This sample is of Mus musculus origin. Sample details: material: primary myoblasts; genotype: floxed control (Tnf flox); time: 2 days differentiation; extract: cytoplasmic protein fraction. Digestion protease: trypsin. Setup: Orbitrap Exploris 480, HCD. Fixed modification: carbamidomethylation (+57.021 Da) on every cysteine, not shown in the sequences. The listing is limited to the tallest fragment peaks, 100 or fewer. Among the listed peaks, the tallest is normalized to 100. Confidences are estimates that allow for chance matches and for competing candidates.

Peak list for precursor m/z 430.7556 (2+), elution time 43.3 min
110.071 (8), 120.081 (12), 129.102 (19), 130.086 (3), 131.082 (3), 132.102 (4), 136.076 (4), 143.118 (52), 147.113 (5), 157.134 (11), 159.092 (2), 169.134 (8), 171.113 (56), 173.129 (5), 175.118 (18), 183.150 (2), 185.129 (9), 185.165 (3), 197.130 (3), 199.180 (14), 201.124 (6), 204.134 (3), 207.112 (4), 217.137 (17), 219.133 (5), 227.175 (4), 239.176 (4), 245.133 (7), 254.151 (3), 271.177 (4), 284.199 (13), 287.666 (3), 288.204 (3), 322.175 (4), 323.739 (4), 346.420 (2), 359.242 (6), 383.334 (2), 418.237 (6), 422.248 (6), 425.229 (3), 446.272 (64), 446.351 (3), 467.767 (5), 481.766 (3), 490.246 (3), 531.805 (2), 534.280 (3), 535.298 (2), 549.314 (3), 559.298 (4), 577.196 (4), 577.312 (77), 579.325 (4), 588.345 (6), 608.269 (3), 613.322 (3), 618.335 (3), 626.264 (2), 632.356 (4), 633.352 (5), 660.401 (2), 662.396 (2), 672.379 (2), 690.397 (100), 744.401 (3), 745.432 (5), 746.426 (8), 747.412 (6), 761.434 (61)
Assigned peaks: y1 +R 175.118 | y2 +I 288.204 | y3 +A 359.242 | y4 +S 446.272 | y5 +M 577.312 | y6 +L 690.397 | y7 +A 761.434 | b2 +VA 171.113 | b3 +L 284.199 | y2-NH3 271.177 | y5-H2O 559.298 | y6-H2O 672.379 | y7-NH3 744.401 | a2 143.118 | internal AL-CO 157.134 | internal AL 185.129 | internal LM-CO 217.137 | internal LM 245.133
Best hit: VALMSAIR - 99%
Modifications: none; Theoretical neutral mass: 859.4950 Da; Mass error: +2.0 ppm; Matched intensity: 68%; Backbone bonds with an ion: 7 of 7; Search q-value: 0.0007; Species: Mus musculus; Measured neutral mass: 859.497 Da; Cleavage: one end was not made by the enzyme; Stretches of unproven order: none